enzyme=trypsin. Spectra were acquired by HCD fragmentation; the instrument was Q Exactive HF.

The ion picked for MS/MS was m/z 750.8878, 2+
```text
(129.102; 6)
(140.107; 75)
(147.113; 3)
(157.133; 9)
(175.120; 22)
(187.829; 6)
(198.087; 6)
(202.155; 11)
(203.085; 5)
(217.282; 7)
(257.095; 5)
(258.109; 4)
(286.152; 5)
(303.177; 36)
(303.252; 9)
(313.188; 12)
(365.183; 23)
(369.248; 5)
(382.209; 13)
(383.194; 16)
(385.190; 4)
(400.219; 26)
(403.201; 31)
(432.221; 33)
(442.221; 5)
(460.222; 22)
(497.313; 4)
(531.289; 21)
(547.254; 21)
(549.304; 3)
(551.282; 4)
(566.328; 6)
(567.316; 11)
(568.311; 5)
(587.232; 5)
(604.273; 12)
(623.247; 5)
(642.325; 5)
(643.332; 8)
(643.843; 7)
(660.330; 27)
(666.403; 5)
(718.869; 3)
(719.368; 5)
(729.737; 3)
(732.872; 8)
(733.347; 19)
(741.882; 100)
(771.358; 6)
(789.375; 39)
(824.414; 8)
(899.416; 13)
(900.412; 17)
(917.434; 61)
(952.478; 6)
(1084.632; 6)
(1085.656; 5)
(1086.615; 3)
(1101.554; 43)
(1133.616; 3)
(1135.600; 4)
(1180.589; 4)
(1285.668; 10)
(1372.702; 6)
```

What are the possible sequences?
QSK(prop)K(prop)QEEVEQR
Estimated probability: 0.90

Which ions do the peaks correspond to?
175.120  y1
198.087  b2-H2O
258.109  QE internal
286.152  y2-NH3
303.177  y2
313.188  K(prop)Q internal
369.248  K(prop)K(prop) internal
382.209  b3-H2O
383.194  b3-NH3
400.219  b3
432.221  y3
531.289  y4
551.282  y8++
566.328  b4-H2O
567.316  b4-NH3
642.325  y5-H2O
660.330  y5
741.882  prec-H2O++
771.358  y6-H2O
789.375  y6
824.414  b6-NH3
899.416  y7-H2O
900.412  y7-NH3
917.434  y7
952.478  b7-H2O
1101.554  y8
1180.589  b9-H2O
1285.668  y9
1372.702  y10